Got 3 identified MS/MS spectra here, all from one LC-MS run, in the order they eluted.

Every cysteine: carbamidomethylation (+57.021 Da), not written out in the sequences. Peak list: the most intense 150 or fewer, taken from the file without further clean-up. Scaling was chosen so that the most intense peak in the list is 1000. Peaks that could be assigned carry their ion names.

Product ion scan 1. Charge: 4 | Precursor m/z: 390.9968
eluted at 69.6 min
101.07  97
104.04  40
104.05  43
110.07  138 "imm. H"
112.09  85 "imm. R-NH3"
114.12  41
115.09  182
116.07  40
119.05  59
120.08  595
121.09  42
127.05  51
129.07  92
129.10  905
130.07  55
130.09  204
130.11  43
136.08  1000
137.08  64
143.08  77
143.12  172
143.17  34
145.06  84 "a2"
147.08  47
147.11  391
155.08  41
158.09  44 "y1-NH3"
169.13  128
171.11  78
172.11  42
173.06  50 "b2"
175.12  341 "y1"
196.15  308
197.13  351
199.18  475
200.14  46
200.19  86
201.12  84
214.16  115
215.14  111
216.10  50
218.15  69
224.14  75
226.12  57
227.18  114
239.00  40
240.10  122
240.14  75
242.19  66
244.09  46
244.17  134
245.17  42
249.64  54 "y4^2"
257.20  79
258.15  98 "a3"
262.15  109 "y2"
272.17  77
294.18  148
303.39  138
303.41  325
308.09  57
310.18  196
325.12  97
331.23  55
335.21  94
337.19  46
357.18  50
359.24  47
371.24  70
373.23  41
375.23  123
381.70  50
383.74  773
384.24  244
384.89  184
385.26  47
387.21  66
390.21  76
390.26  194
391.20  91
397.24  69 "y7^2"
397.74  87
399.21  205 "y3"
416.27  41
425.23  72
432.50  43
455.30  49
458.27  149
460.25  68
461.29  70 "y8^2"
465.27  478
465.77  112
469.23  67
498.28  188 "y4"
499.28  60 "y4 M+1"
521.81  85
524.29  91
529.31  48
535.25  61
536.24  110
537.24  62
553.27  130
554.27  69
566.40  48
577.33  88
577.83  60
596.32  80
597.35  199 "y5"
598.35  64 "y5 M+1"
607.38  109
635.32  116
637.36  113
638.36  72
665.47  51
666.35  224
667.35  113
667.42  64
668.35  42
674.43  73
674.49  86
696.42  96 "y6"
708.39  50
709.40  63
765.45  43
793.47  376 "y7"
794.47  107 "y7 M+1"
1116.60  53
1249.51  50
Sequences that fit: {"DGLIIKKPVVVHSR": 0.90}

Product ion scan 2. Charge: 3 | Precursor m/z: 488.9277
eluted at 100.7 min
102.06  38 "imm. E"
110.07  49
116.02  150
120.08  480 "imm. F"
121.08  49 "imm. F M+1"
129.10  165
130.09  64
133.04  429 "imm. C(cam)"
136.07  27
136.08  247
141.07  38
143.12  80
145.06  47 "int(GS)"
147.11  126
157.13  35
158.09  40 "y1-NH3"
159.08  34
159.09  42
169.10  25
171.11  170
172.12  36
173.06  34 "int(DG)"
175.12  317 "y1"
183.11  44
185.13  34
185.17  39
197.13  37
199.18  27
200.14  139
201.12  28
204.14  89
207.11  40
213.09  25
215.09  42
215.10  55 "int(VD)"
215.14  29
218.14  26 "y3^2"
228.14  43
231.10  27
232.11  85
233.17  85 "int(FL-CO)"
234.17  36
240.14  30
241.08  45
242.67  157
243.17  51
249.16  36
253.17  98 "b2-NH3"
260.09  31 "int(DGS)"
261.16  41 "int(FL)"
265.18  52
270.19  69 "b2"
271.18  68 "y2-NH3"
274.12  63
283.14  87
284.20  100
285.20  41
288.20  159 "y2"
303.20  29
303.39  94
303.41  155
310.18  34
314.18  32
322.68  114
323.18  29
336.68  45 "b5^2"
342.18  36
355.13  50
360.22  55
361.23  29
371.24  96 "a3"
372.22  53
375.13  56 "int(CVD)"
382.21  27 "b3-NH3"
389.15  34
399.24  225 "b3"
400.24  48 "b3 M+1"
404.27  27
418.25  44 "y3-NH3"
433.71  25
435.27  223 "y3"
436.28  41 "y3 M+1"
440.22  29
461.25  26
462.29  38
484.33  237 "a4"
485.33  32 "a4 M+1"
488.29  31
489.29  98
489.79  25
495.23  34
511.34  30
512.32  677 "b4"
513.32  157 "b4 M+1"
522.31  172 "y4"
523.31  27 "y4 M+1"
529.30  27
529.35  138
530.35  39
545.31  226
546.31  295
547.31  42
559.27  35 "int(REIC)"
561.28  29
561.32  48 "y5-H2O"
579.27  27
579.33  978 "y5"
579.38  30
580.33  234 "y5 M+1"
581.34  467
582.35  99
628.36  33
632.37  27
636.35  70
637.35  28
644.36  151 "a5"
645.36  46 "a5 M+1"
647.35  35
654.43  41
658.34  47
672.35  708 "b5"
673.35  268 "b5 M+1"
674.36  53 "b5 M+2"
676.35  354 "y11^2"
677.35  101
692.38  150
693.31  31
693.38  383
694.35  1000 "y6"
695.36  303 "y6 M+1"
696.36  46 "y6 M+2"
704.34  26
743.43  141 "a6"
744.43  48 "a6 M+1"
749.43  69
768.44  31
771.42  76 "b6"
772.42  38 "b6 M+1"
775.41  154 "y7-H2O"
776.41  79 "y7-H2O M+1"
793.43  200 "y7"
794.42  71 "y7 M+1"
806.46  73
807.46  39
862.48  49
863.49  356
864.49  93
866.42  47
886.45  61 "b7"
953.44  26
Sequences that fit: {"LREICVDGSFLR": 0.99}

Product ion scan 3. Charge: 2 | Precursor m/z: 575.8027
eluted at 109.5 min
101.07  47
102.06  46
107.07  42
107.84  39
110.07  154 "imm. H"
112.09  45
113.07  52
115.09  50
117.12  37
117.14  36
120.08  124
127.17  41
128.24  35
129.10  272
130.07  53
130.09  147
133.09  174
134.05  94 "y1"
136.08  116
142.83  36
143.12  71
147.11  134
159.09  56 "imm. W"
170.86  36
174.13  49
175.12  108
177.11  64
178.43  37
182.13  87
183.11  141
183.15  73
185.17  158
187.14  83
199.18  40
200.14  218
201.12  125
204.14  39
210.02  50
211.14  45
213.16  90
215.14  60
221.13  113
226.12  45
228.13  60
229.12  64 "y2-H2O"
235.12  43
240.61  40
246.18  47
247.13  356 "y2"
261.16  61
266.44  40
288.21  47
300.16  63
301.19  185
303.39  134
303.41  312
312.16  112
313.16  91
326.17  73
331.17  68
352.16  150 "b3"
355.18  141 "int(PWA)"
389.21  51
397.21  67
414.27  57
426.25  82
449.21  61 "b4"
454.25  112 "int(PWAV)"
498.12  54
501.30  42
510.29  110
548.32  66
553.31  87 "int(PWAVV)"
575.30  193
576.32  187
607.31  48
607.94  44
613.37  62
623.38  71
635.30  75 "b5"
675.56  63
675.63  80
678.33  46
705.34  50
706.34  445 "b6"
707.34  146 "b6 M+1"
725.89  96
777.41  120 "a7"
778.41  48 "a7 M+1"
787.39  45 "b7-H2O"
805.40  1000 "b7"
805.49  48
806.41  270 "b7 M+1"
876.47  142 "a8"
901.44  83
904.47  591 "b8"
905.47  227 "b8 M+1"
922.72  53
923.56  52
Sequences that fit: {"VDHPWAVVID": 0.99}

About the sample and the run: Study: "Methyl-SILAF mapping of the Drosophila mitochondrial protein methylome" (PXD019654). Organism of origin: Drosophila melanogaster. The enzyme used for digestion was trypsin. Fragmentation by HCD.